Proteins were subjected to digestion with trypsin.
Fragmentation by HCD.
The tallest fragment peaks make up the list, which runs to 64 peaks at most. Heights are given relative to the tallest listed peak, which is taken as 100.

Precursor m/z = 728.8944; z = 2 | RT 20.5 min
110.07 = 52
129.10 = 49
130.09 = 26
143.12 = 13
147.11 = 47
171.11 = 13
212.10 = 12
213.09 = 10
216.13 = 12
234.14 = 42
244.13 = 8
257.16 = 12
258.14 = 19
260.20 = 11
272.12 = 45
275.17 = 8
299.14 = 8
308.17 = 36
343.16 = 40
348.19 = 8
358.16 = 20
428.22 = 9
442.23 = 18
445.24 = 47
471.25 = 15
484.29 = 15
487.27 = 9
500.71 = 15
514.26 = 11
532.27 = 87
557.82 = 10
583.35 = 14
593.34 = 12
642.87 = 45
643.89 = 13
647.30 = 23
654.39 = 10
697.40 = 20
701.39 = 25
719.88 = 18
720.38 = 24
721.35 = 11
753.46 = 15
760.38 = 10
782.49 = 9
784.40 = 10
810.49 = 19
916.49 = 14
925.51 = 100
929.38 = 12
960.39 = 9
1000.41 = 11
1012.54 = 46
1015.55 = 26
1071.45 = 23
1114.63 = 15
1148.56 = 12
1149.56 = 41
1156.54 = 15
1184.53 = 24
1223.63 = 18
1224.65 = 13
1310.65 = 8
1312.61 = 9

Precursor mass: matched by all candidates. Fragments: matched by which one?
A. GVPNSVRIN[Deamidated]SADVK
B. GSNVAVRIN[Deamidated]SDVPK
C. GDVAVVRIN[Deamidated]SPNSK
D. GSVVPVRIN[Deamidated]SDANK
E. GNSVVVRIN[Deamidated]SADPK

Chosen: C (GDVAVVRIN[Deamidated]SPNSK). Looking at matched b and y ions, we get 2 for A, 2 for B, 22 for C, 3 for D and 2 for E.

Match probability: 99%
Fragment ions:
b9	925.51
y5	532.27
y1-H2O	129.10
y4	445.24
y1	147.11
b10	1012.54
y12^2+	642.87
b3	272.12
y2	234.14
b4	343.16
y1-NH3	130.09
y9	1015.55
precursor-NH3^2+	720.38
y6	647.30
b7	697.40
b8	810.49
precursor-H2O^2+	719.88
b5	442.23
b12	1223.63
int VRIN[Deamidated]	484.29
y10	1114.63
y8	916.49
int VA	171.11
int VA-CO	143.12
int PN	212.10
y2-H2O	216.13
y11^2+	593.34
y5-H2O	514.26
y7	760.38
y10^2+	557.82
y4-NH3	428.22
a8	782.49
b13	1310.65
y3	348.19
int SPN	299.14
a3	244.13